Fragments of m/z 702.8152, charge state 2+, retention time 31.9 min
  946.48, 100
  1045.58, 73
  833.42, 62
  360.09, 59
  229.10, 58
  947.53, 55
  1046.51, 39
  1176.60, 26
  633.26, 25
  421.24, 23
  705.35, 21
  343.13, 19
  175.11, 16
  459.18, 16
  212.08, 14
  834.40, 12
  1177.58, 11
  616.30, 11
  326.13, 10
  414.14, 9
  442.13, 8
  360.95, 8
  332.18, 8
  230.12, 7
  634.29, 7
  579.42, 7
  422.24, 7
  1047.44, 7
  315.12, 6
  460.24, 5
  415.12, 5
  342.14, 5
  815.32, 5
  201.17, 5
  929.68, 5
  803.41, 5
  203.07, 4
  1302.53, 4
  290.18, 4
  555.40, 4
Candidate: NNMVIEAPDMDR, firm
Monoisotopic mass: 1403.6173 Da
Explained intensity: 88%
Bonds covered: 8 of 11
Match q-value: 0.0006
Precursor neutral mass: 1403.616 Da
Stretches of unproven order: E6-A7, P8-D9
Peak labels: 175.11 (y(1)) | 201.17 (a(2)) | 212.08 (b(2)-NH3) | 229.10 (b(2)) | 290.18 (y(2)) | 332.18 (a(3)) | 342.14 (b(3)-H2O) | 343.13 (b(3)-NH3) | 360.09 (b(3)) | 360.95 (b(3) M+1) | 421.24 (y(3)) | 422.24 (y(3) M+1) | 442.13 (b(4)-NH3) | 459.18 (b(4)) | 460.24 (b(4) M+1) | 555.40 (b(5)-NH3) | 616.30 (y(5)-NH3) | 633.26 (y(5)) | 634.29 (y(5) M+1) | 815.32 (y(7)-H2O) | 833.42 (y(7)) | 834.40 (y(7) M+1) | 946.48 (y(8)) | 947.53 (y(8) M+1) | 1045.58 (y(9)) | 1046.51 (y(9) M+1) | 1176.60 (y(10)) | 1177.58 (y(10) M+1)

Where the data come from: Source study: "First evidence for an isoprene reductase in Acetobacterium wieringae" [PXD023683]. Conditions of this sample: organism: enrichment culture (Acetobacterium wieringae and Comamonas sp.); material: cells; medium: H2/bicarbonate minimal medium; treatment: isoprene; time: 10 days. Digested with trypsin. Instrument = Orbitrap Fusion Lumos; fragmentation = HCD. The fragment scans are low resolution (about ±0.5 m/z).